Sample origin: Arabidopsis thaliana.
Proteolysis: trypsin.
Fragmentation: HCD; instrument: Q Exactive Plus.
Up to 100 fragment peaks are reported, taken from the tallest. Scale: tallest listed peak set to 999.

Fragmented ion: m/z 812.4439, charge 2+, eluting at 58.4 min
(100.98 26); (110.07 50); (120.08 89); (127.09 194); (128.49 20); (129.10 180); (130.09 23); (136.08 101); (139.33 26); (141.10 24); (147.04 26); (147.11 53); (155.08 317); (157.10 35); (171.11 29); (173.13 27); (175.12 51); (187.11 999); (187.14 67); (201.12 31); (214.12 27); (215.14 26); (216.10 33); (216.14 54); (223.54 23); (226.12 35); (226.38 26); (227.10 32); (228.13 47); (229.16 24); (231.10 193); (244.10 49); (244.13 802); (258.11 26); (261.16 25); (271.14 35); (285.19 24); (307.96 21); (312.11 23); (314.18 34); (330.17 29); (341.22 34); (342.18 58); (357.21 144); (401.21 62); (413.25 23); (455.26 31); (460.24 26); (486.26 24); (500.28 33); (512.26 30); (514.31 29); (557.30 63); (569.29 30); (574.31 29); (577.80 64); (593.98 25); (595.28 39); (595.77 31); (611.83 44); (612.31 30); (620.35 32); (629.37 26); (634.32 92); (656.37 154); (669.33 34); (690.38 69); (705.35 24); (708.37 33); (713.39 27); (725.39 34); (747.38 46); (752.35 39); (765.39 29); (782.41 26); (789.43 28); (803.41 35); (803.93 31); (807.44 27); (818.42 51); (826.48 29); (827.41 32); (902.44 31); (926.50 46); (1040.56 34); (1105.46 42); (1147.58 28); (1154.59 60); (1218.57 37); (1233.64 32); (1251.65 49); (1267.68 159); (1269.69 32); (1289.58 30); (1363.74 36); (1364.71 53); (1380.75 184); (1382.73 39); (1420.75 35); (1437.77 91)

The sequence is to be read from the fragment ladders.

Precursor (2+) at m/z 812.4439: neutral mass 1622.873 Da.

b series, N-terminal end first, starting from the mass of a proton (1.007):
b 157.10: +156.09 = a gap that fits R, or G + V (order open)
b 244.13: +87.03 = S
b 486.26: +242.13 = a gap that fits E + L/I, or K + N (order open)
b 557.30: +71.04 = A
b 656.37: +99.07 = V
b 713.39: +57.02 = G
b 926.50: +213.11 = a gap that fits G + R, or N + V (order open)
b 1154.59: +228.09 = a gap that fits M + P, or N + N (order open)
b 1267.68: +113.09 = L/I
b 1380.75: +113.07 = L/I
b 1437.77: +57.02 = G
Step from the final b ion to the whole peptide (MH+ - H2O): 168.10 = a gap that fits A + P (order open)

What the steps support is (156.09 Da)S(242.13 Da)AVG(213.11 Da)(228.09 Da)LLG(168.10 Da); they leave the rest open. Any L could be I.

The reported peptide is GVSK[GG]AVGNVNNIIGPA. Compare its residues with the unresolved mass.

GV accounts for the 156.09 gap (calc. 156.090).
K[GG] accounts for the 242.13 gap (calc. 242.138).
NV accounts for the 213.11 gap (calc. 213.111).
NN accounts for the 228.09 gap (calc. 228.086).
PA accounts for the 168.10 gap (calc. 168.090).
The whole peptide comes to 1622.874 Da, against 1622.873 measured.

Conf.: very high
Identified fragments:
* 127.09 = GP-28 internal
* 129.10 = a2
* 155.08 = GP internal
* 157.10 = b2
* 171.11 = AV internal
* 187.11 = y2
* 214.12 = NV internal
* 216.14 = a3
* 226.12 = b3-18
* 228.13 = NI internal
* 244.13 = b3
* 271.14 = VGN internal
* 314.18 = K[GG]A internal
* 341.22 = NII internal
* 342.18 = NNI internal
* 357.21 = y4
* 401.21 = SK[GG]A internal
* 413.25 = K[GG]AV internal
* 455.26 = NNII internal
* 486.26 = b4
* 500.28 = VSK[GG]A internal
* 512.26 = b10-17^2+
* 557.30 = b5
* 569.29 = b11-17^2+
* 577.80 = b11^2+
* 656.37 = b6
* 713.39 = b7
* 725.39 = y14-18^2+
* 803.93 = p-17^2+
* 926.50 = b9
* 1154.59 = b11
* 1267.68 = b12
* 1363.74 = b13-17
* 1380.75 = b13
* 1420.75 = b14-17
* 1437.77 = b14